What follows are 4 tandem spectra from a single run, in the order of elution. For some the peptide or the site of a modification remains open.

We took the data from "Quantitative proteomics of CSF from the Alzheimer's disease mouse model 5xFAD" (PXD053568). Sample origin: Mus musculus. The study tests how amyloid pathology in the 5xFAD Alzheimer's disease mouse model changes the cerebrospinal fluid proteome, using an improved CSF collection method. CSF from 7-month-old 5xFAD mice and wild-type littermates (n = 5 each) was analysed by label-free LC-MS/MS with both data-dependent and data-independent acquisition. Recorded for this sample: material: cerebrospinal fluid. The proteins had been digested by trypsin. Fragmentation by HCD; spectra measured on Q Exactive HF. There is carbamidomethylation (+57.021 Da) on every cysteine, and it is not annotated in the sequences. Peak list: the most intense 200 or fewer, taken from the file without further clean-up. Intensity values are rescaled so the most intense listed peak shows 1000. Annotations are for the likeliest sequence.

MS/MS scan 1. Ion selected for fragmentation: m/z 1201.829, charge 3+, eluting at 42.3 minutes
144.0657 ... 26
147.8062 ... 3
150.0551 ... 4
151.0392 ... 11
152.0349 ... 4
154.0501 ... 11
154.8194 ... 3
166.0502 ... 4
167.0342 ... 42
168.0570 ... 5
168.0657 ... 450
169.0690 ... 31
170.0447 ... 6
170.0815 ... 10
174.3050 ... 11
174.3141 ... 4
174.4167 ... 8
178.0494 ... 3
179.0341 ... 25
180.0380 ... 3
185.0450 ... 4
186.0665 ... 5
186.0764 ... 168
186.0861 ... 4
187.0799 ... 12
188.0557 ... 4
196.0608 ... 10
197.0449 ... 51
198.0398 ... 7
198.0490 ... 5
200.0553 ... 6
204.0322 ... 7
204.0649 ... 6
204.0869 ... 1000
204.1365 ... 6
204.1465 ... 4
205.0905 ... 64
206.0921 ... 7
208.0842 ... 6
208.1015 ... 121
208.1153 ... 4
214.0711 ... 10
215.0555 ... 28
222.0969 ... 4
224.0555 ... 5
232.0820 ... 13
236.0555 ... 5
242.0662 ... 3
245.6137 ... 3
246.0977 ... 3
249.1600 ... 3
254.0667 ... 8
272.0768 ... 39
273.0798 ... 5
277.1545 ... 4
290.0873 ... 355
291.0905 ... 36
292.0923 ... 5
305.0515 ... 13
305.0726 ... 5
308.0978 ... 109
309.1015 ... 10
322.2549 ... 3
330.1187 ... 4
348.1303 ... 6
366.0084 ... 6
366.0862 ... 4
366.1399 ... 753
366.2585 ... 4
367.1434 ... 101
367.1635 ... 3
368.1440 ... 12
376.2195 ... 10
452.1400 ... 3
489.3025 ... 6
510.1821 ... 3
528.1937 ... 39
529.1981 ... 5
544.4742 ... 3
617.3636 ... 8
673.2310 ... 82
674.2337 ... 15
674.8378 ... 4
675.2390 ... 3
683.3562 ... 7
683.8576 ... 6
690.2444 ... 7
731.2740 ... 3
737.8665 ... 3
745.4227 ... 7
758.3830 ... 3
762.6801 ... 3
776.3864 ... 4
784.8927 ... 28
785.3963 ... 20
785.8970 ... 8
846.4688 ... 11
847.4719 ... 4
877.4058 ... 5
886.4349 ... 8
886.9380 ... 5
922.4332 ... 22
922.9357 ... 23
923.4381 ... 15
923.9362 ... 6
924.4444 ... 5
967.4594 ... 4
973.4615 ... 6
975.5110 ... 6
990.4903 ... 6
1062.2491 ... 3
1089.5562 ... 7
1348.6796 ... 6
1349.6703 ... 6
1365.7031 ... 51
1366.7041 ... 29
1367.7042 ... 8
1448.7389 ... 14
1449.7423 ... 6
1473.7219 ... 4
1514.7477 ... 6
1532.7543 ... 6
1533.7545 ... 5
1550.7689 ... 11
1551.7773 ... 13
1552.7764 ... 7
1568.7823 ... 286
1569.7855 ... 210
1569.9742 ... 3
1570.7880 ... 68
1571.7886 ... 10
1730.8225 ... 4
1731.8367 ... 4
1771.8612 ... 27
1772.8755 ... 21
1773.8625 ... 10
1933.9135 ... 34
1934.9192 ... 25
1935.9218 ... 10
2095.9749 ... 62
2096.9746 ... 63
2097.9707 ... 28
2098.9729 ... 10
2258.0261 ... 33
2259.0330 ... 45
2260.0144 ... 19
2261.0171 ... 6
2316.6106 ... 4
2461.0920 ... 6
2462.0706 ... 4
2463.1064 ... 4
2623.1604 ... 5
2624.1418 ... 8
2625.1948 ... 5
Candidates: no confident match

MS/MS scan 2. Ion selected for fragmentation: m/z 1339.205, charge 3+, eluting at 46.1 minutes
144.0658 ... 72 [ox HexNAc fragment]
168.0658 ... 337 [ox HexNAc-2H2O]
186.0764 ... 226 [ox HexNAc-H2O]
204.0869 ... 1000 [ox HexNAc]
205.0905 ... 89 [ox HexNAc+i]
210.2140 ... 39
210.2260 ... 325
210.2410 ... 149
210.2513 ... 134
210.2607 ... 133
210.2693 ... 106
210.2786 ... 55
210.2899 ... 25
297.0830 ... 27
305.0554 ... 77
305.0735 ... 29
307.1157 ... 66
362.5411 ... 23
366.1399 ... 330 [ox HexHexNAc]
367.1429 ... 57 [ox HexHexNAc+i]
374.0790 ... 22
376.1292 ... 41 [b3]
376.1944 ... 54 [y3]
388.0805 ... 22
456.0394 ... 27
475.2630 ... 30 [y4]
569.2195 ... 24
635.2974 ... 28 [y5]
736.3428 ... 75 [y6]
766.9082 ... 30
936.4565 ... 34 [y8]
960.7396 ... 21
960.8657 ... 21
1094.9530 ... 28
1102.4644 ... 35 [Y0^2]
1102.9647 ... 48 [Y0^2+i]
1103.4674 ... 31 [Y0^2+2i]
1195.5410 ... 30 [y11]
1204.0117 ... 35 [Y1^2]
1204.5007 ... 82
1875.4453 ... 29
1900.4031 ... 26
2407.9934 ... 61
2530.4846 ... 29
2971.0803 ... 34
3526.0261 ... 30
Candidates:
* CQSPYQMNGSDTVTCVNSR plus an N-glycan near 1810 Da; its composition is open, taking the precursor as the M+2 isotope peak, fairly high

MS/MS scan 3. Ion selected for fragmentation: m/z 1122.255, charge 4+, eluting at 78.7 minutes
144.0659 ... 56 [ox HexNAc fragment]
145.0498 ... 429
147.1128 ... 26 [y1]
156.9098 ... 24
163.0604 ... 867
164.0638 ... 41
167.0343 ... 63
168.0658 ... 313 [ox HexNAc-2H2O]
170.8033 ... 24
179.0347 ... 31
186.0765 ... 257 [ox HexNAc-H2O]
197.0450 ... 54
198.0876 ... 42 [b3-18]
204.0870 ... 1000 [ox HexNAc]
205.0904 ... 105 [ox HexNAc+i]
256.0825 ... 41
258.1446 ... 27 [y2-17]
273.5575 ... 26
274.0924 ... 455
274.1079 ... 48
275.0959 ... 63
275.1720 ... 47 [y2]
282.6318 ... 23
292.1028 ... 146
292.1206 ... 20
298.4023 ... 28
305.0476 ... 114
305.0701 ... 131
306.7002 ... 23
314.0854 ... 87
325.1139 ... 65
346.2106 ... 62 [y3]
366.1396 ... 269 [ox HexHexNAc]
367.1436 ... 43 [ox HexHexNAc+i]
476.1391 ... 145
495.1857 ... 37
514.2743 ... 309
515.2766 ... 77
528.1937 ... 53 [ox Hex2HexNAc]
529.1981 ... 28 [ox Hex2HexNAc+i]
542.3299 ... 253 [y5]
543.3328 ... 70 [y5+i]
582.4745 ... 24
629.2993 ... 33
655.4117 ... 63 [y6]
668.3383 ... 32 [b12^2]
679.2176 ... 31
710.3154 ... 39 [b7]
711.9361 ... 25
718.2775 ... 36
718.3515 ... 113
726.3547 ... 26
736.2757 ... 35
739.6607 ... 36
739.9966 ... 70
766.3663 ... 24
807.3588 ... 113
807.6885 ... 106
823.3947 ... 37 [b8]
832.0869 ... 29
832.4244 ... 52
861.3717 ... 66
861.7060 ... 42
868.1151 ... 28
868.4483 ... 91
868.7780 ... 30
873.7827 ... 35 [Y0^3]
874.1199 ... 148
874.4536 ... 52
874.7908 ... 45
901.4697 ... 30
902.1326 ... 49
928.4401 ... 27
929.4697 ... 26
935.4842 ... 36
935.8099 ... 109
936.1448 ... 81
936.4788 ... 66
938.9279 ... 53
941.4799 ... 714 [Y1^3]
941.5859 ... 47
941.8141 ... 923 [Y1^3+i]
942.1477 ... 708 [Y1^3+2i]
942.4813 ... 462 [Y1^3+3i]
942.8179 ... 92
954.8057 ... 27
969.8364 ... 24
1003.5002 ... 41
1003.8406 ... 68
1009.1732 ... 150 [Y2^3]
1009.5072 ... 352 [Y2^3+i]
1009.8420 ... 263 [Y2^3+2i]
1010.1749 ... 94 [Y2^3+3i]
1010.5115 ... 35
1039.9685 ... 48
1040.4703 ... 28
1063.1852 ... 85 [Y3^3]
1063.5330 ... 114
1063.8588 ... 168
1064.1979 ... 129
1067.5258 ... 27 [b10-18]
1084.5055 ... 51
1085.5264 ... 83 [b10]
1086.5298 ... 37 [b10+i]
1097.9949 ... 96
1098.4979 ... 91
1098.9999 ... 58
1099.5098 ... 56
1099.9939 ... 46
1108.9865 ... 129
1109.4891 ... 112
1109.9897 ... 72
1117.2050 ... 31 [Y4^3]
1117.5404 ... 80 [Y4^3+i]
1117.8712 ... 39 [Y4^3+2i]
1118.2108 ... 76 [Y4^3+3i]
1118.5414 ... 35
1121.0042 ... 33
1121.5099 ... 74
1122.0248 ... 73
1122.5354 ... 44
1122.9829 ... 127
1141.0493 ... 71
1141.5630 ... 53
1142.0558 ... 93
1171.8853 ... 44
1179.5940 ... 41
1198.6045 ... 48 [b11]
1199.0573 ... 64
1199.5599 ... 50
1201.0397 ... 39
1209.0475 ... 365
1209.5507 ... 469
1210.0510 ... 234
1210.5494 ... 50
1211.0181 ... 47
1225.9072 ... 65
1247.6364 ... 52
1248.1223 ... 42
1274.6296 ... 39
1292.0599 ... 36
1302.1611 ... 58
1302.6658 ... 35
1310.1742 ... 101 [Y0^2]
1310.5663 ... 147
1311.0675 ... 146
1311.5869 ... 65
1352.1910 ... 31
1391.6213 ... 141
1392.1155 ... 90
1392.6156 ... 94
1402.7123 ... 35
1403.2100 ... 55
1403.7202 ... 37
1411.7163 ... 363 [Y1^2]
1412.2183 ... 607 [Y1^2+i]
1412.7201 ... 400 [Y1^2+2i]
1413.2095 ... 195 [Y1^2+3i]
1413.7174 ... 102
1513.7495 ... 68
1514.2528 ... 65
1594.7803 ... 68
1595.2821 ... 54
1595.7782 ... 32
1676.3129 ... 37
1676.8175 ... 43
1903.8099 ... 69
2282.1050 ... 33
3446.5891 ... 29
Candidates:
* GSALHEDIYVLHDNGTLEIPVAQK, glycosylated (about 1867 Da of glycan, composition uncertain), fairly high

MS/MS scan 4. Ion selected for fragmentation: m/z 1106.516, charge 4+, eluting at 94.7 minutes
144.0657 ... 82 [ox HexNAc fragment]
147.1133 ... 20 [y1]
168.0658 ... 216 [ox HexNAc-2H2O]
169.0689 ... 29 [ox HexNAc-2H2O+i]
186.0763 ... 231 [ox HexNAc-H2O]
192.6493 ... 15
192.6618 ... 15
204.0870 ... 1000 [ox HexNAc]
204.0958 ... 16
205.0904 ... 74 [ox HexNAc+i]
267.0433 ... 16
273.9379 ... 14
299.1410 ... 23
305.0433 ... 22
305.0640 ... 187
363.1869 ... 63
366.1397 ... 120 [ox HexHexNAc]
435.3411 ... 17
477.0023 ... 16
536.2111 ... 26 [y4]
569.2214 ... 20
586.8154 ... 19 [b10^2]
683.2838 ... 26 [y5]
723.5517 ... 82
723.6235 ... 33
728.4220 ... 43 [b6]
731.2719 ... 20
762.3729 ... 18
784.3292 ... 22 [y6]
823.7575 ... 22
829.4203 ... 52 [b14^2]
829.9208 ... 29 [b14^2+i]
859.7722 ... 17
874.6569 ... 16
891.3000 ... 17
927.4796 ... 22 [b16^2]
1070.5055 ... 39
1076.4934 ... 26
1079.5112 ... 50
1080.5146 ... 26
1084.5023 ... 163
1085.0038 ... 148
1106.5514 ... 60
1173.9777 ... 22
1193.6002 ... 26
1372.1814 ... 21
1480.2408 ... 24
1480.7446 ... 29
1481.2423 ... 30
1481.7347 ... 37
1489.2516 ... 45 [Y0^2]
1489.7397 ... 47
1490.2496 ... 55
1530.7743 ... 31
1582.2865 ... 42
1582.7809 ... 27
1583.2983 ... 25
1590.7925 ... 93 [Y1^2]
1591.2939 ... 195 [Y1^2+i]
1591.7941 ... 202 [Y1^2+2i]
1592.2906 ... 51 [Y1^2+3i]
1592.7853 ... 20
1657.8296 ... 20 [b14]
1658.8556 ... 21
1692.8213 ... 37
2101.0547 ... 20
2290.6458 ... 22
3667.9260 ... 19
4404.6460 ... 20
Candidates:
* VLHIHQPAEFIEDQPVLNLTFNDCK carrying about 1445 Da of N-glycan of unsettled composition, taking the precursor as the M+1 isotope peak, fairly high